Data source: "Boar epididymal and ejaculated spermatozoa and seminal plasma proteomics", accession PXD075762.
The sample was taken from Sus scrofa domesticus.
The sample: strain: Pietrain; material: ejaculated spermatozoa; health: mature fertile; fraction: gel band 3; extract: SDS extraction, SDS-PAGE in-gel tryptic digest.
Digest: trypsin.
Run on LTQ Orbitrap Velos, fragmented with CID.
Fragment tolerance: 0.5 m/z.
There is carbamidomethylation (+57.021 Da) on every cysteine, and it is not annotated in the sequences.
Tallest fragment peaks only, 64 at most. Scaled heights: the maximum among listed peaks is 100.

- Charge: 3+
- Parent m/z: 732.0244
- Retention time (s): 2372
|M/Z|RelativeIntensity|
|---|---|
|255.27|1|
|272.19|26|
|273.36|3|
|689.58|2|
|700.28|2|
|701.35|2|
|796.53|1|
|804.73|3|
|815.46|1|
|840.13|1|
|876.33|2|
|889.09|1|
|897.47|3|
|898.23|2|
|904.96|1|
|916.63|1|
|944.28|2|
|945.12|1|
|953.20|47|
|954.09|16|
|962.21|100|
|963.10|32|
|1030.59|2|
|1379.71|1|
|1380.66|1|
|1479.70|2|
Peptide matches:
* EGEKTSYVLTDRLGEEDPR 0.90
Modifications: none | Chemical formula: C92H148N26O36 | Share of listed intensity explained: 69% | Backbone bonds with an ion: 3 of 18 | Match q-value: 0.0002 | Neutral mass: 2193.051 Da | Order not shown by the fragments: E1-Y7, V8-R12, L13-D17, P18-R19
Explained peaks: 272.19 is y2, 700.28 is y12 2+, 953.20 is b17-H2O 2+, 962.21 is b17 2+, 1379.71 is b12, 1380.66 is b12 13C